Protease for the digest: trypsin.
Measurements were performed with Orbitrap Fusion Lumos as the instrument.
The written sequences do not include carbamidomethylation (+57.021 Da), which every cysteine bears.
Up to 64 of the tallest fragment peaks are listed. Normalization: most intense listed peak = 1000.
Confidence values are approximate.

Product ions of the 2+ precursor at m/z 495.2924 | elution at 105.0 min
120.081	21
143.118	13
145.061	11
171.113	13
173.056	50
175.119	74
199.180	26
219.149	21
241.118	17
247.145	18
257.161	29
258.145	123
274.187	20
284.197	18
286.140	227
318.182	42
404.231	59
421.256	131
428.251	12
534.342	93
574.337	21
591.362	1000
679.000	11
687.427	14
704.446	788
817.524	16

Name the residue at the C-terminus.
That is arginine (R).

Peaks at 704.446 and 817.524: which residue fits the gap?
Spacing 113.078 -> leucine or isoleucine (L/I), residue mass 113.084.

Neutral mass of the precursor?
It is 988.570 Da, since (m/z − 1.00728) × 2 gives that value.

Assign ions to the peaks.
y1 +R = 175.119 | y2 +V = 274.187 | y3 +F = 421.256 | y4 +I = 534.342 | y5 +G = 591.362 | y6 +L = 704.446 | y7 +L = 817.524 | b2 +DG = 173.056 | b3 +L = 286.140 | y2-NH3 = 257.161 | y3-NH3 = 404.231 | y5-NH3 = 574.337 | a2 = 145.061 | a3 = 258.145 | int GL-CO = 143.118 | int GL = 171.113 | int FV-CO = 219.149 | int FV = 247.145 | int GLL = 284.197 | int GIF = 318.182 | F immonium = 120.081

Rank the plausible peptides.
1) DGLLGIFVR | 99%

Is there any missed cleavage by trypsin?
No site was missed.

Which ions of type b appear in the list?
b2 and b3.

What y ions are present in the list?
y1, y2, y3, y4, y5, y6 and y7.